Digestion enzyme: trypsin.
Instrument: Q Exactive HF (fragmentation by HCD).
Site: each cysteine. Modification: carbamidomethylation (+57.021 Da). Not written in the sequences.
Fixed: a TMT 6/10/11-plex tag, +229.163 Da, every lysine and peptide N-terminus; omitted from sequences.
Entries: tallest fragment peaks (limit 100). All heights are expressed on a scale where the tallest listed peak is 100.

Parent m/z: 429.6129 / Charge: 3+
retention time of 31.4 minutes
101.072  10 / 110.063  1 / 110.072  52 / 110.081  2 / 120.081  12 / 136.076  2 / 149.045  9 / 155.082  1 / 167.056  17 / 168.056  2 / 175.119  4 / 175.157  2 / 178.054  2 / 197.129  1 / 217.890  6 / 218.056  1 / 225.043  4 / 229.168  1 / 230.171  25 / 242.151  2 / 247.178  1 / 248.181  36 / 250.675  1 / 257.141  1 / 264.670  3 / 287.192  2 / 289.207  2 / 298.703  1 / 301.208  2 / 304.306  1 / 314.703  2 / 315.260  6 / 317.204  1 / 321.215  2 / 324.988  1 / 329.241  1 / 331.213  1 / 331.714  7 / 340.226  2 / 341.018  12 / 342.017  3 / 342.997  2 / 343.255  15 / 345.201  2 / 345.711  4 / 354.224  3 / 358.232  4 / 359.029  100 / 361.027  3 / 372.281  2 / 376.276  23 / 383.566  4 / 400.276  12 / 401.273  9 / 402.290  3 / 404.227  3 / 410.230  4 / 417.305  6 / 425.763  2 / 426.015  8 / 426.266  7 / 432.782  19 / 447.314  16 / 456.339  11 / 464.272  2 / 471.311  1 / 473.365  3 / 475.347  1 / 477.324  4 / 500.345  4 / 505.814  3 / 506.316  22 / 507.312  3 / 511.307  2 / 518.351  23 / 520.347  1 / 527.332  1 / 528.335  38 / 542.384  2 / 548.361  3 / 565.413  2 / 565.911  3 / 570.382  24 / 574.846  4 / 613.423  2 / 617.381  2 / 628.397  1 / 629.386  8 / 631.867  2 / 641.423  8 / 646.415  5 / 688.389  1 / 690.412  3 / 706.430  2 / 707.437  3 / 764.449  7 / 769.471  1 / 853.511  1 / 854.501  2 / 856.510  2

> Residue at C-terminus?
Lysine, written K.

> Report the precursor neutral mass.
1285.817 Da, the result of (m/z minus 1.00728) times 3.

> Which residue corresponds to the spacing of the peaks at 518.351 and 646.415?
Here the gap is 128.064, a match for glutamine (Q) with its residue mass of 128.059.

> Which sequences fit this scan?
GLQIQAAK [99%]

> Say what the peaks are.
- 101.07: Imm-Q
- 230.17: cleaved tag
- 287.19: b(1)+
- 372.28: a(2)+
- 376.28: y(1)+
- 400.28: b(2)+
- 447.31: y(2)+
- 500.35: a(3)+
- 511.31: b(3)-NH3+
- 518.35: y(3)+
- 528.34: b(3)+
- 613.42: a(4)+
- 628.40: y(4)-H2O+
- 629.39: y(4)-NH3+
- 641.42: b(4)+
- 646.42: y(4)+
- 769.47: b(5)+

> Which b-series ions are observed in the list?
b1, b2, b3, b4 and b5.

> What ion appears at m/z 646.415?
The signal at m/z 646.415 is annotated y(4)+: the last 4 residues (QAAK), charge 1+.

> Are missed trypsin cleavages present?
The peptide contains none.

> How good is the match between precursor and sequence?
Referenced to the computed m/z of 429.6114, the error is +3.5 ppm.